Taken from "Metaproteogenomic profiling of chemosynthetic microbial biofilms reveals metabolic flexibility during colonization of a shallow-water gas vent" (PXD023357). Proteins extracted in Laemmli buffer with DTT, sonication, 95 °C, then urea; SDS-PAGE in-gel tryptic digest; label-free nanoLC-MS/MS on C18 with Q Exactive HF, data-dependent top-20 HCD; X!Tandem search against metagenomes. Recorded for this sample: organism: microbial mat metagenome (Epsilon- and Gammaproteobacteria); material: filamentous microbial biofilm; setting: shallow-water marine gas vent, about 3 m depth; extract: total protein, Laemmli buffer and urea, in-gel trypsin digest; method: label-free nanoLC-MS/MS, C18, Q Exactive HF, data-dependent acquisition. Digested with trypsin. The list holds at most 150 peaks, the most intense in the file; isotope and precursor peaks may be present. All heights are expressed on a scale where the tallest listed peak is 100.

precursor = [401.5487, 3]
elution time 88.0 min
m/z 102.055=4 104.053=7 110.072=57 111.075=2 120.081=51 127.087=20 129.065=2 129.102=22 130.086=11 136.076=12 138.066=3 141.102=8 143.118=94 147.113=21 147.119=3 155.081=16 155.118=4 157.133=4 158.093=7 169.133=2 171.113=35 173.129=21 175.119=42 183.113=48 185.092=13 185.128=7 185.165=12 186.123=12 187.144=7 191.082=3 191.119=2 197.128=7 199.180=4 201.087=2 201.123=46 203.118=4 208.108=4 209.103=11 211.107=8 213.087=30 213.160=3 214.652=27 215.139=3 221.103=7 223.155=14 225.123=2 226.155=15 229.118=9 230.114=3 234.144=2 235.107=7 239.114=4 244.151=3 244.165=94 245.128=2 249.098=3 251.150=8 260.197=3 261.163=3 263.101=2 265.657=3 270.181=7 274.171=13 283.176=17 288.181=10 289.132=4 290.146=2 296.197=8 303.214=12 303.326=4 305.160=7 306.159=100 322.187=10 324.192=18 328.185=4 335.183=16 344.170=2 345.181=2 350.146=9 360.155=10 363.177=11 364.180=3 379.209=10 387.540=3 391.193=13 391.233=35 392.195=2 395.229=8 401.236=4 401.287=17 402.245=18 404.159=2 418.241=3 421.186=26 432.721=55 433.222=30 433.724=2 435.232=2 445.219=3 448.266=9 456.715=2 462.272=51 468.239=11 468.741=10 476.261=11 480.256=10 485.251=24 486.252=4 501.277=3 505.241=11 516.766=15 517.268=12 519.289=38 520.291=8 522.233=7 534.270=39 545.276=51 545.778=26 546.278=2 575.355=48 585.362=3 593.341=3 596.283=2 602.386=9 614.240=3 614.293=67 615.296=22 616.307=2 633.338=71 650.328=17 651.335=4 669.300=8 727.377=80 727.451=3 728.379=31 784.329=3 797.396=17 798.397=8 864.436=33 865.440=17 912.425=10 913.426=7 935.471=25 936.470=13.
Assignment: IGPAHIEYFR, 99%
Molecular formula: C57H83N15O14
Calculated monoisotopic mass: 1201.6244 Da
Backbone bonds with an ion: 9 of 9
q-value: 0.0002
Measured neutral mass: 1201.624 Da
Identified fragments:
102.06,E immonium
110.07,H immonium
111.08,H immonium 13C
120.08,F immonium
136.08,Y immonium
143.12,a2
158.09,y1-NH3
171.11,b2
175.12,y1
305.16,y2-NH3
322.19,y2
363.18,int. GPAH
364.18,int. GPAH 13C
432.72,y6^2
433.22,y6^2 13C
433.72,y6^2 13C2
448.27,a5
468.24,y7^2
468.74,y7^2 13C
476.26,b5
485.25,y3
486.25,y3 13C
516.77,y8^2
517.27,y8^2 13C
545.28,y9^2
545.78,y9^2 13C
546.28,y9^2 13C2
596.28,y4-H2O
614.29,y4
615.30,y4 13C
727.38,y5
728.38,y5 13C
864.44,y6
865.44,y6 13C
935.47,y7
936.47,y7 13C